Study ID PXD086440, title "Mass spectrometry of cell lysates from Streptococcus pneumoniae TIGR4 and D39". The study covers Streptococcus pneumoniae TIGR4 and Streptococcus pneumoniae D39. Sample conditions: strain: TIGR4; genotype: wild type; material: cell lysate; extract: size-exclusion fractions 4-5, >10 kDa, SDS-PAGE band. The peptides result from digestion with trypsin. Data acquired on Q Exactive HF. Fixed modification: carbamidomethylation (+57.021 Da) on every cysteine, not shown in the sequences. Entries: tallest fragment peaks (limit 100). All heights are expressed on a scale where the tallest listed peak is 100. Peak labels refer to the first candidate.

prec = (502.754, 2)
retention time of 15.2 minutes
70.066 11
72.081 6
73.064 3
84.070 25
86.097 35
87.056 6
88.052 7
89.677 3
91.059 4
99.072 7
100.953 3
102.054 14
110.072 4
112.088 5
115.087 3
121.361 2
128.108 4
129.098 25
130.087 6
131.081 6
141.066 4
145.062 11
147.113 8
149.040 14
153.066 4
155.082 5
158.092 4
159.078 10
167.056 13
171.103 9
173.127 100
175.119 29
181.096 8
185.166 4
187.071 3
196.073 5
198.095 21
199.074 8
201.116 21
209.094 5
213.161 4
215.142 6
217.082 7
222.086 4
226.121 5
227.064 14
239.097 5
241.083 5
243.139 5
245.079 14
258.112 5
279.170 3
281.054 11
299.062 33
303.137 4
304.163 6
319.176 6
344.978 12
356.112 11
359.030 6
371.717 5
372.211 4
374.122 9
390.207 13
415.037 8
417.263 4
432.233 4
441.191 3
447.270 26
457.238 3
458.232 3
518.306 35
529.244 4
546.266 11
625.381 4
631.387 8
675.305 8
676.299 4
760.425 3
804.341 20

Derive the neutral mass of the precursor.
Computed: 1003.493 Da. Method: (m/z − 1.00728) × 2.

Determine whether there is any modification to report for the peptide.
No, none.

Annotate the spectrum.
y1 +K 147.113
y4 +GSR 447.270
y5 +A 518.306
y6 +L 631.387
y7 +E 760.425
b2 +ED 245.079
b3 +E 374.122
y1-NH3 130.087
y7-H2O++ 371.717
y7-NH3++ 372.211
b2-H2O 227.064
b3-H2O 356.112
a1 102.054
a2 217.082
immonium L/I 86.097
immonium R-NH3 112.088

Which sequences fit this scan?
EDELAGSRK
Certainty: 99%

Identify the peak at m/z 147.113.
For m/z 147.113, the assignment is y1: the last residue (K), charge 1+.

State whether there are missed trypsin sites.
n = 1; after R8.

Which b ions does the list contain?
b2 and b3.

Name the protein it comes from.
ATP synthase subunit b (atpF, Q04HT5, Streptococcus pneumoniae), residues 67 to 75.